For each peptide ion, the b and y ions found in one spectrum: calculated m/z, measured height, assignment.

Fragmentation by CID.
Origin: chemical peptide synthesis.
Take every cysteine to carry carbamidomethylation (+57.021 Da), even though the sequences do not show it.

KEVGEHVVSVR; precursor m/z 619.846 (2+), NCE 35
m/z:175.119 y:3 assignment:y1
m/z:258.145 y:18 assignment:b2
m/z:272.142 y:1 assignment:b5 2+
m/z:274.187 y:4 assignment:y2
m/z:280.182 y:2 assignment:y5 2+
m/z:348.711 y:9 assignment:y6 2+
m/z:357.213 y:12 assignment:b3
m/z:361.219 y:31 assignment:y3
m/z:390.206 y:6 assignment:b7 2+
m/z:413.233 y:3 assignment:y7 2+
m/z:414.235 y:4 assignment:b4
m/z:441.743 y:11 assignment:y8 2+
m/z:460.288 y:45 assignment:y4
m/z:483.256 y:6 assignment:b9 2+
m/z:491.277 y:67 assignment:y9 2+
m/z:532.790 y:6 assignment:b10 2+
m/z:543.277 y:31 assignment:b5
m/z:555.799 y:100 assignment:y10 2+
m/z:559.356 y:38 assignment:y5
m/z:680.336 y:15 assignment:b6
m/z:696.415 y:75 assignment:y6
m/z:779.405 y:15 assignment:b7
m/z:825.458 y:18 assignment:y7
m/z:878.473 y:22 assignment:b8
m/z:882.479 y:76 assignment:y8
m/z:965.505 y:7 assignment:b9
m/z:981.548 y:69 assignment:y9
m/z:1064.573 y:14 assignment:b10
m/z:1110.590 y:29 assignment:y10

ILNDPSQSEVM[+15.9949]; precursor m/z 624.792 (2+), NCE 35
m/z:227.175 y:7 assignment:b2
m/z:265.122 y:40 assignment:y2
m/z:341.218 y:10 assignment:b3
m/z:394.164 y:7 assignment:y3
m/z:456.245 y:50 assignment:b4
m/z:481.196 y:100 assignment:y4
m/z:553.298 y:7 assignment:b5
m/z:609.255 y:17 assignment:y5
m/z:640.330 y:10 assignment:b6
m/z:696.287 y:7 assignment:y6
m/z:768.389 y:100 assignment:b7
m/z:793.340 y:60 assignment:y7
m/z:855.421 y:13 assignment:b8
m/z:908.367 y:17 assignment:y8
m/z:984.463 y:47 assignment:b9
m/z:1022.410 y:3 assignment:y9
m/z:1083.532 y:90 assignment:b10

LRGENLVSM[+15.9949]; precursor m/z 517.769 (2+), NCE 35
m/z:166.053 y:9 assignment:y1
m/z:253.085 y:58 assignment:y2
m/z:270.192 y:2 assignment:b2
m/z:352.154 y:12 assignment:y3
m/z:391.730 y:1 assignment:b7 2+
m/z:435.246 y:2 assignment:b8 2+
m/z:456.257 y:2 assignment:b4
m/z:465.238 y:2 assignment:y4
m/z:570.299 y:3 assignment:b5
m/z:579.281 y:1 assignment:y5
m/z:683.383 y:18 assignment:b6
m/z:765.345 y:5 assignment:y7
m/z:782.452 y:100 assignment:b7
m/z:869.484 y:19 assignment:b8

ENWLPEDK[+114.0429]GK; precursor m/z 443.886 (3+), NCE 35
m/z:204.134 y:1 assignment:y2
m/z:394.201 y:100 assignment:y6 2+
m/z:430.172 y:2 assignment:b3
m/z:446.272 y:1 assignment:y3
m/z:450.743 y:9 assignment:y7 2+
m/z:543.256 y:2 assignment:b4
m/z:543.783 y:7 assignment:y8 2+
m/z:561.299 y:3 assignment:y4
m/z:563.762 y:2 assignment:b8 2+
m/z:600.804 y:2 assignment:y9 2+
m/z:787.394 y:2 assignment:y6

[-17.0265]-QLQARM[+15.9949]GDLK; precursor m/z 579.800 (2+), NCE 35
m/z:225.123 y:1 assignment:b2
m/z:260.197 y:50 assignment:y2
m/z:353.182 y:5 assignment:b3
m/z:424.219 y:1 assignment:b4
m/z:432.245 y:2 assignment:y4
m/z:450.206 y:2 assignment:b8 2+
m/z:467.742 y:1 assignment:y8 2+
m/z:506.748 y:1 assignment:b9 2+
m/z:727.356 y:1 assignment:b6
m/z:735.382 y:1 assignment:y6
m/z:784.377 y:1 assignment:b7
m/z:806.419 y:1 assignment:y7
m/z:899.404 y:100 assignment:b8
m/z:1012.488 y:14 assignment:b9